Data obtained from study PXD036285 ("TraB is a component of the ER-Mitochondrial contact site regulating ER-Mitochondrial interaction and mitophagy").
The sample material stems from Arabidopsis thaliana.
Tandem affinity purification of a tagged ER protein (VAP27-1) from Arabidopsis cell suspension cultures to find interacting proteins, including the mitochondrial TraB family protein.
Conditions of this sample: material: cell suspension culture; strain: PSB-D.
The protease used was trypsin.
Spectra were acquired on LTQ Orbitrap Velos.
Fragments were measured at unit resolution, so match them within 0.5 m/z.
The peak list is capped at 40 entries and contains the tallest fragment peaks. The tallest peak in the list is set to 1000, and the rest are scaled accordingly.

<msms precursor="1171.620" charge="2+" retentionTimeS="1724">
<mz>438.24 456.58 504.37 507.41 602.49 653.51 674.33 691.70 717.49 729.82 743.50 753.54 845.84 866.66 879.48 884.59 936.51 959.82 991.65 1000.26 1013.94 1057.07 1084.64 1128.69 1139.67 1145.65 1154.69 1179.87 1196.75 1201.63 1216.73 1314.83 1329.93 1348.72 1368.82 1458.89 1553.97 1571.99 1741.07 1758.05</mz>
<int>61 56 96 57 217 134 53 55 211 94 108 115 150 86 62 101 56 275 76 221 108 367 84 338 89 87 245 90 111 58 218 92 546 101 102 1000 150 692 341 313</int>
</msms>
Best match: TELQLWLENSAVLKDELQGR (0.99)
Modifications: none | Observed mass: 2341.225 Da
Peak identities:
| m/z | ion |
|---|---|
| 456.58 | y4-NH3 |
| 602.49 | y5 |
| 717.49 | y6 |
| 743.50 | a6 |
| 753.54 | b6-H2O |
| 866.66 | b7-H2O |
| 879.48 | y15++ |
| 884.59 | b7 |
| 1000.26 | y17++ |
| 1057.07 | y18++ |
| 1084.64 | b19++ |
| 1128.69 | y10 |
| 1196.75 | b10-H2O |
| 1329.93 | y12 |
| 1458.89 | y13 |
| 1553.97 | y14-H2O |
| 1571.99 | y14 |
| 1741.07 | b15 |
| 1758.05 | y15 |